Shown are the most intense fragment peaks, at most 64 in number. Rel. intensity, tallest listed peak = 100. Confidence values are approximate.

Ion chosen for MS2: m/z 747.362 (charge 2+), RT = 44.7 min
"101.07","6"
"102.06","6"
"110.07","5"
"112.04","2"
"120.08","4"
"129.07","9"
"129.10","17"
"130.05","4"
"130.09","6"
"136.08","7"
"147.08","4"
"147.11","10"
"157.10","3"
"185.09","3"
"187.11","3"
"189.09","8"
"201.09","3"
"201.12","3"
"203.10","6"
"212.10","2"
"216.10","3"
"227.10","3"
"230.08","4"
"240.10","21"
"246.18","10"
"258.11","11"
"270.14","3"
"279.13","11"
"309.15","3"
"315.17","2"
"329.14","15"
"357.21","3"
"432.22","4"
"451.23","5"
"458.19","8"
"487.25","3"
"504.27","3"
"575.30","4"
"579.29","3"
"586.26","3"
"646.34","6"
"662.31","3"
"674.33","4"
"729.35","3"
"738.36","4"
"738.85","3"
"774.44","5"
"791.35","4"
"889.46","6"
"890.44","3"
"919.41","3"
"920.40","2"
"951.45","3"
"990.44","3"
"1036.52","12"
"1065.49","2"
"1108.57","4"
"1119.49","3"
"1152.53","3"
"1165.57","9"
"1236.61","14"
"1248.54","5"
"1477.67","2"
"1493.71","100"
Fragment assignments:
  102.06 a1
  120.08 F immonium
  129.10 y1-H2O
  130.05 b1
  130.09 y1-NH3
  147.11 y1
  201.09 int AE
  240.10 b2-H2O
  246.18 y2
  258.11 b2
  315.17 int DKA
  329.14 b3
  357.21 y3-H2O
  458.19 b4
  504.27 y4
  575.30 y5
  646.34 y6
  738.36 parent-H2O^2
  738.85 parent-NH3^2
  774.44 y7
  889.46 y8
  919.41 b8
  990.44 b9
  1036.52 y9
  1119.49 b10
  1165.57 y10
  1236.61 y11
  1248.54 b11
  1493.71 parent
Match: (+42.01)-SQAEFDKAAEEVK
Confidence: firm
PTMs: acetylation on the N-terminus; Elemental formula: C64H100N16O25; Backbone bonds with an ion: 12 of 12; Neutral mass: 1492.709 Da; Residues the ladder does not order: none

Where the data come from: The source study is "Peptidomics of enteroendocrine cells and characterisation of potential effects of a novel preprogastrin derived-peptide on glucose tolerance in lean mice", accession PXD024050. Sample origin: Mus musculus. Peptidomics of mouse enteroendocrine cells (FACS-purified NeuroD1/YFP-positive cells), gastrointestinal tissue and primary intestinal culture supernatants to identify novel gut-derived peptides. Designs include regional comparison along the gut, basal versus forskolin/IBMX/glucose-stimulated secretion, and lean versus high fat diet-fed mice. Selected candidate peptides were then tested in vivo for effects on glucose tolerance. Digestion protocol: none (no protease). Mass spectrometer: Q Exactive.